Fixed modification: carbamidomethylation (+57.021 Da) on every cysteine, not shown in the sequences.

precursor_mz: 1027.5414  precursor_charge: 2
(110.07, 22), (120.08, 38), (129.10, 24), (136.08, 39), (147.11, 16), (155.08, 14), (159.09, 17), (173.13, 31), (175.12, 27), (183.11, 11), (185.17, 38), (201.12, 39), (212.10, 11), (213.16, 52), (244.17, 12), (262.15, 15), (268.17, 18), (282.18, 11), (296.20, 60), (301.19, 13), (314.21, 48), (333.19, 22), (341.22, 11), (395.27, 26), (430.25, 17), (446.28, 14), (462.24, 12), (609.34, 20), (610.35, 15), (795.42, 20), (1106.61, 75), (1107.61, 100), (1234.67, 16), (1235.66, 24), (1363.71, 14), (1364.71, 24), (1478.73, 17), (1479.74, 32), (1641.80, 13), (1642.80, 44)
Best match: IVTVYDEQPTLWYLASR (confidence 99%)
Calculated mass: 2053.0520 Da; Error: +7.9 ppm; Intensity explained: 69%; Backbone bonds with an ion: 13 of 16; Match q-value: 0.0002; Neutral mass: 2053.068 Da; Stretches of unproven order: I1-V2, P9-L11
Labelled peaks:
- 136.08: immonium Y
- 159.09: immonium W
- 173.13: int(VT-28)
- 175.12: y1
- 183.11: int(VT-18)
- 185.17: a2
- 201.12: int(VT)
- 213.16: b2
- 262.15: y2
- 296.20: b3-18
- 314.21: b3
- 333.19: y3
- 395.27: b4-18
- 446.28: y4
- 609.34: y5
- 795.42: y6
- 1106.61: y9
- 1107.61: y9 iso1
- 1234.67: y10
- 1235.66: y10 iso1
- 1363.71: y11
- 1478.73: y12
- 1641.80: y13

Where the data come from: Digestion enzyme: trypsin. Fragment spectra were generated by HCD and measured on Q Exactive HF-X.